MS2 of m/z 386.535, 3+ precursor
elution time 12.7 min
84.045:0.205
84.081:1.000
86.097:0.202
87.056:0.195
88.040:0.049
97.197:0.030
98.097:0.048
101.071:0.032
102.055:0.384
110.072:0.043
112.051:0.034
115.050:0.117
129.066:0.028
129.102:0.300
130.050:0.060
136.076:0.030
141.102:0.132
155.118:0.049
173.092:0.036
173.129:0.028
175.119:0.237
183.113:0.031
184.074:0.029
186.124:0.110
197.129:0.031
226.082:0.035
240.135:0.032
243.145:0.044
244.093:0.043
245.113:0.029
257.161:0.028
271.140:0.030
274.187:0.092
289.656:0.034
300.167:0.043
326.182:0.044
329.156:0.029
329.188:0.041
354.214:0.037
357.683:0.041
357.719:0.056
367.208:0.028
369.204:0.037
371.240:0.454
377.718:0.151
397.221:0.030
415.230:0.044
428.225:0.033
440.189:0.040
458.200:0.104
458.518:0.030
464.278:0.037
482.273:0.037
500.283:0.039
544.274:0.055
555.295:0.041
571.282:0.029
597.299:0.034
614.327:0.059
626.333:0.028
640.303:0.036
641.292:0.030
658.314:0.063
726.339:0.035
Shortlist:
1. K[GG]TAENEPVR: 0.99
Molecular formula: C47H80N16O18
Share of listed intensity explained: 40%
Bond coverage: 6 of 8
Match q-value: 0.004
Source protein: 26S proteasome non-ATPase regulatory subunit 1 (rpn-2, Q18115)
Precursor neutral mass: 1156.583 Da
Cleavage: one end was not made by the enzyme
Order not fixed by the main ion series: K1-A3
Labelled peaks: 84.045 is imm. E-H2O, 87.056 is imm. N, 102.055 is imm. E, 175.119 is y1, 186.124 is y3++, 257.161 is y2-NH3, 274.187 is y2, 326.182 is b2-H2O, 354.214 is y3-NH3, 371.240 is y3, 397.221 is b3-H2O, 415.230 is b3, 482.273 is y4-H2O, 500.283 is y4, 544.274 is b4, 597.299 is y5-NH3, 614.327 is y5, 640.303 is b5-H2O, 641.292 is b5-NH3, 658.314 is b5, 726.339 is y6-NH3

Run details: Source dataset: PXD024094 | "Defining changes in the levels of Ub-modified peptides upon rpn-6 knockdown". The sample originates from Caenorhabditis elegans. Sample conditions: material: whole worms; genotype: wild type; time: day 5 of adulthood; extract: diGly (K-ε-GG) peptide enrichment; treatment: rpn-6 RNAi. Digestion was done with trypsin. Fragmentation by HCD; spectra measured on Q Exactive HF.